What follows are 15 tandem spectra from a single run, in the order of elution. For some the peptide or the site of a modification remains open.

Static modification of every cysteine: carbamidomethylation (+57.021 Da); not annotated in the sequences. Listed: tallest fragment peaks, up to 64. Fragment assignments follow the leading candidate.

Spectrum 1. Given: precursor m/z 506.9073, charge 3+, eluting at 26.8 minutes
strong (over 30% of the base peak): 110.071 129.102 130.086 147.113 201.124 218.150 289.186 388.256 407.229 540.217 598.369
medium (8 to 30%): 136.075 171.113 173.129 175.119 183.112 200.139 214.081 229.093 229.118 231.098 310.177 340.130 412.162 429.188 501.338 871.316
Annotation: y1 147.113; y2 218.150; y3 289.186; y4 388.256; y5 501.338; y1-H2O 129.102; y1-NH3 130.086; y2-H2O 200.139; y2-NH3 201.124; b3-H2O 412.162; b4-H2O 540.217; b7-H2O 871.316; internal VA 171.113; internal YHQ 429.188; imm H 110.071; imm Y 136.075
Rank 1: EYHQESDEIVAAK - high
Modified residues: none
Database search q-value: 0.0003
Stretches of unproven order: E1-E8

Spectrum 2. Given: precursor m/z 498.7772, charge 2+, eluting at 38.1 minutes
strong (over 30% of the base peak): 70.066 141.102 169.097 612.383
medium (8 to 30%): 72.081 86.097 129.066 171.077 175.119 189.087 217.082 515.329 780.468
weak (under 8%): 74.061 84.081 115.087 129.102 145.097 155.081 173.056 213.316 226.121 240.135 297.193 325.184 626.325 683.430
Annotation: y1 175.119; y5 515.329; y6 612.383; y8 780.468; b2 217.082; a1 74.061; a2 189.087; internal GA 129.066; internal PA-CO 141.102; internal PG 155.081; internal PA 169.097; internal APG 226.121; internal PGAV 325.184; imm P 70.066; imm V 72.081; imm L/I 86.097
Rank 1: TDPAPGAVLR - very high
Modified residues: none
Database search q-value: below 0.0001
Stretches of unproven order: T1-D2, P3-A4, G6-L9

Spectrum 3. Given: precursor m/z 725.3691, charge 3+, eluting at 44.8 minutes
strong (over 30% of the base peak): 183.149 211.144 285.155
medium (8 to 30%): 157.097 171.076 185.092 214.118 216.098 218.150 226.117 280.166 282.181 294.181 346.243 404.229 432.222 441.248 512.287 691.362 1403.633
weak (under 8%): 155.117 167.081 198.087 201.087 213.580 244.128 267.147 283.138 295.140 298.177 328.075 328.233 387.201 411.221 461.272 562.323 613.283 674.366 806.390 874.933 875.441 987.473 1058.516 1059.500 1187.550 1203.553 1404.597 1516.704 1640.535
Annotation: y2 218.150; y3 346.243; y4 461.272; y5 562.323; y6 691.362; y7 806.390; y16²⁺ 874.933; b3 216.098; y3-H2O 328.233; b3-H2O 198.087; b4-H2O 295.140; y16²⁺+i 875.441
Rank 1: GASPIAESDGRITIDETDKAK - high
Modified residues: none
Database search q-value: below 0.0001
Stretches of unproven order: G1-S3, P4-I5, A6-I14, A20-K21

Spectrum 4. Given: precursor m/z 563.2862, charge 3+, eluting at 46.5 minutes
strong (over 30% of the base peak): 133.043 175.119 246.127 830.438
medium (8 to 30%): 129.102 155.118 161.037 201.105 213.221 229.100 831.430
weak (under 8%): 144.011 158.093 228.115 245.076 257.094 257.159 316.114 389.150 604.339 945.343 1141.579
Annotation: y1 175.119; y6 604.339; y8 830.438; b3 389.150; y1-NH3 158.093; y2-NH3 257.159; a1 133.043; a2 246.127; internal DE 245.076; internal DEA 316.114
Rank 1: CLDEALRPESTAAVR - high
Modified residues: only the fixed ones
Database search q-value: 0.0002
Stretches of unproven order: C1-D3, E4-R7, P8-E9, S10-V14

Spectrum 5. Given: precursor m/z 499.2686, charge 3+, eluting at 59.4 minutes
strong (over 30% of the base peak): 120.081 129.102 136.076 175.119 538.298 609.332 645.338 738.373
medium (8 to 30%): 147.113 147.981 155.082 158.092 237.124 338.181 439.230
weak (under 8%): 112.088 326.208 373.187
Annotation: y1 175.119; y2 338.181; y3 439.230; y4 538.298; y5 609.332; y6 738.373; b7 645.338; y1-NH3 158.092; internal GP 155.082; internal GPAF 373.187; imm R-NH3 112.088; imm F 120.081; imm Y 136.076
Rank 1: SGKGPAFIEAVTYR - very high
Modified residues: none
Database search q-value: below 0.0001
Stretches of unproven order: S1-F7

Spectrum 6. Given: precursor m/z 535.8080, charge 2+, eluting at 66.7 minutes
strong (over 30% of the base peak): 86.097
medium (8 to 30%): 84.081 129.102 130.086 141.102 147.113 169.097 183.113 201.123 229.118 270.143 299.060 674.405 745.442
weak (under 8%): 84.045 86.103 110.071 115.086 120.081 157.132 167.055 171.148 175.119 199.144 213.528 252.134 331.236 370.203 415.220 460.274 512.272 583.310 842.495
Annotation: y1 147.113; y3 331.236; y4 460.274; y6 674.405; y7 745.442; y8 842.495; b2 229.118; y1-H2O 129.102; y1-NH3 130.086; a2 201.123; internal PA-CO 141.102; internal PA 169.097; internal PAT-H2O 252.134; internal PAT 270.143; internal ATIE 415.220; internal PATIE 512.272; internal PATIEA 583.310; imm E-H2O 84.045; imm K-NH3 84.081; imm L/I 86.097
Rank 1: IDPATIEALK - very high
Modified residues: none
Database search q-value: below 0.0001
Stretches of unproven order: I1-D2, T5-I6, A8-L9

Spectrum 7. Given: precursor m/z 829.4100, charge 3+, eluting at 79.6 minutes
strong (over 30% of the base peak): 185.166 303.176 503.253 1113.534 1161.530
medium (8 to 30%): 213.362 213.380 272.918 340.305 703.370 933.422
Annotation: y3 303.176; y5 503.253; y7 703.370; y9 933.422; y11 1161.530; b12 1113.534
Rank 1: YLGGHSDVVGGALVLDDDTVAEGAR - high
Modified residues: none
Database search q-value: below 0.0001
Stretches of unproven order: Y1-A12, L13-V14, L15-D16, T19-V20, A21-E22, G23-R25

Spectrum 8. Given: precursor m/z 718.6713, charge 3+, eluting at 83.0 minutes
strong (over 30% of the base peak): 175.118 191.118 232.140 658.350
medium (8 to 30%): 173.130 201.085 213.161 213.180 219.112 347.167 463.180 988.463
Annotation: y1 175.118; y2 232.140; y3 347.167; y6 658.350; y9 988.463; b2 219.112; b4 463.180; a2 191.118; internal AE 201.085
Rank 1: FAEDVAEFGTVESNPTIDGR - high
Modified residues: none
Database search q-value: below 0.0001
Stretches of unproven order: F1-A2, E3-D4, V5-V11, E12-N14, P15-I17

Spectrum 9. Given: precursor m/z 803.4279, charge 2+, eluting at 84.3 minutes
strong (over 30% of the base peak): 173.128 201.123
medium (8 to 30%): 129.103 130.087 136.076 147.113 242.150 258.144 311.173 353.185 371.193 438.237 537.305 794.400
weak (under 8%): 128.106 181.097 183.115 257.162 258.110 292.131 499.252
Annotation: y1 147.113; y3 438.237; y4 537.305; y6 794.400; b2 201.123; y1-H2O 129.103; y1-NH3 130.087; y2-H2O 257.162; y2-NH3 258.144; b2-H2O 183.115; b4-H2O 311.173; a2 173.128; internal QL 242.150; internal EQ 258.110; internal YQ 292.131; internal LEQ-H2O 353.185; internal LEQ 371.193; internal EQLQ 499.252; imm Y 136.076
Rank 1: SIAGLEQLQEVYQK - high
Modified residues: none
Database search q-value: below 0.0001
Stretches of unproven order: S1-I2, A3-L8, Q9-E10, Y12-Q13

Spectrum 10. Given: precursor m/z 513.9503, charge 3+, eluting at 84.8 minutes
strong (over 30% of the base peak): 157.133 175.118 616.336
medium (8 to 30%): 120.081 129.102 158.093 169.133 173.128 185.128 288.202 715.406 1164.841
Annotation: y1 175.118; y2 288.202; y6 616.336; y7 715.406; b2 185.128; y1-NH3 158.093; a2 157.133
Rank 1: ALEDLSPVVGAAEIR - high
Modified residues: none
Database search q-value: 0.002
Stretches of unproven order: A1-L2, E3-V8, G10-E13

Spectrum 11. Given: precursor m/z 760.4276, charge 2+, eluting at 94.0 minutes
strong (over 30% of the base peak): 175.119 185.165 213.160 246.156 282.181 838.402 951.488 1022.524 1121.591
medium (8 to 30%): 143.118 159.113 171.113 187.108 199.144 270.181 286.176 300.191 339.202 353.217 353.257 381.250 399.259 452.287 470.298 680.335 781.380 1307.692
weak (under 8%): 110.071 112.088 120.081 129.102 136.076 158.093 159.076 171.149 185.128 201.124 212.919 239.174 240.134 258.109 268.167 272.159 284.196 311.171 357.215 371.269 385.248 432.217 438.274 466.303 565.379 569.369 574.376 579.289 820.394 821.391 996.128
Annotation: y1 175.119; y2 246.156; y4 432.217; y5 579.289; y6 680.335; y7 781.380; y8 838.402; y9 951.488; y10 1022.524; y11 1121.591; y13 1307.692; b2 213.160; b3 300.191; b4 399.259; b6 569.369; y1-NH3 158.093; y8-H2O 820.394; b3-H2O 282.181; b4-H2O 381.250; a2 185.165; internal VA-CO 143.118; internal GT 159.076; internal SV-CO 159.113; internal VA 171.113; internal VV-CO 171.149; internal AL 185.128; internal SV 187.108; internal VV 199.144; internal LS 201.124; internal GEA 258.109; internal SVV-H2O 268.167; internal VVA 270.181; internal LGT 272.159; internal VAL 284.196; internal SVV 286.176; internal SVVA 357.215; imm R-NH3 112.088; imm F 120.081; y8-H2O+i 821.391
Rank 1: VLSVVALGTTFGEAR - very high
Modified residues: none
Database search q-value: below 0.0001
Stretches of unproven order: V1-L2, G12-E13

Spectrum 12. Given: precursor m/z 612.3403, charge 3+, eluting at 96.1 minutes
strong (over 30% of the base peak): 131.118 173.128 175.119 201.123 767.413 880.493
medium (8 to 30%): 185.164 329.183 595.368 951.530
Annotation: y1 175.119; y5 595.368; y7 767.413; y8 880.493; y9 951.530; b3 329.183; internal SL-CO 173.128; internal SL 201.123
Rank 1: LQSLVDDLALGDAVHLR - high
Modified residues: none
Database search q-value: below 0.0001
Stretches of unproven order: L1-S3, L4-L8, G11-D12, A13-L16

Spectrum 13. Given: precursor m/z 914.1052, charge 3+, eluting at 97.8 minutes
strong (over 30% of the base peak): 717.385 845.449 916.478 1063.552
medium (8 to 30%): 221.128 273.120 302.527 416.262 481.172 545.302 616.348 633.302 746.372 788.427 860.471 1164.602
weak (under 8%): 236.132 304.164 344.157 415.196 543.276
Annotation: y3 416.262; y4 545.302; y5 616.348; y6 717.385; y7 788.427; y8 845.449; y9 916.478; y10 1063.552; y11 1164.602; b5 415.196; b7 633.302; b8 746.372; internal SGQ 273.120; internal ASGQ 344.157
Rank 1: AASGQAFLLQGGDCAETFAGATAEQIR - high
Modified residues: only the fixed ones
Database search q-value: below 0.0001
Stretches of unproven order: A1-Q5, A6-F7, L9-E16, Q25-R27

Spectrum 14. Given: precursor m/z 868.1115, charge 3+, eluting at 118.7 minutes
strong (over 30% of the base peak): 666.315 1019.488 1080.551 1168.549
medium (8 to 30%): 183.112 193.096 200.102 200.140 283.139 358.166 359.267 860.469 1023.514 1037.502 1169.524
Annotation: y3 359.267; y8 860.469; y10 1080.551; b7 666.315; b11 1037.502; b12 1168.549; b11-H2O 1019.488; internal AQ 200.102
Rank 1: HIGTDAAAQATMLAAVGYASVDELVK - low

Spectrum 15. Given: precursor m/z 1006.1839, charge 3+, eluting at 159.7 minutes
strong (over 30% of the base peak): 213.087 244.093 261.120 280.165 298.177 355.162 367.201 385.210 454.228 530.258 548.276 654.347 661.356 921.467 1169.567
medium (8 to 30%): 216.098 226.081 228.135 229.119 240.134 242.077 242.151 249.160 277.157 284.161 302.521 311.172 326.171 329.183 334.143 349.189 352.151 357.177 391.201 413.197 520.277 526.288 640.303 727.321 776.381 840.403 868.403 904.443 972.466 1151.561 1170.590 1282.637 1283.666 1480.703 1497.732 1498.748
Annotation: y2 261.120; y8 921.467; b3 298.177; b4 413.197; b5 526.288; b6 654.347; b8 840.403; b11 1169.567; b12 1282.637; b15 1497.732; y2-NH3 244.093; y3-NH3 357.177; y8-NH3 904.443; b3-H2O 280.165; b11-H2O 1151.561; b15-NH3 1480.703; a4 385.210; internal PD 213.087; internal SAG 216.098; internal LN 228.135; internal DL 229.119; internal LQ 242.151; internal YL-CO 249.160; internal YL 277.157; internal PDL 326.171; internal ISAG 329.183; internal TSY 352.151; internal PDLQ 454.228; internal PVTSYL 661.356; b15+i 1498.748
Rank 1: ISPDLQGELDTISAGIIDGSIPVTSYLNQ - high
Modified residues: none
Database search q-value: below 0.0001
Stretches of unproven order: I1-P3, G7-E8, L9-T11, S13-G15, I16-I21, P22-L27, N28-Q29

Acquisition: The origin of the sample is Microbacterium sp. LEw-1055. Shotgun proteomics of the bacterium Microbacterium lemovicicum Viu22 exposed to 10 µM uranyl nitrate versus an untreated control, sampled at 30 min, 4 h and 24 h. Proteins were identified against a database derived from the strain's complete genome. Proteins separated by SDS-PAGE, bands sliced and digested with trypsin; peptides analysed by nanoLC-MS/MS on a Q Exactive HF with a 180-min gradient. Recorded for this sample: strain: Viu22. Enzymatic digestion was performed using trypsin. MS used: Q Exactive HF.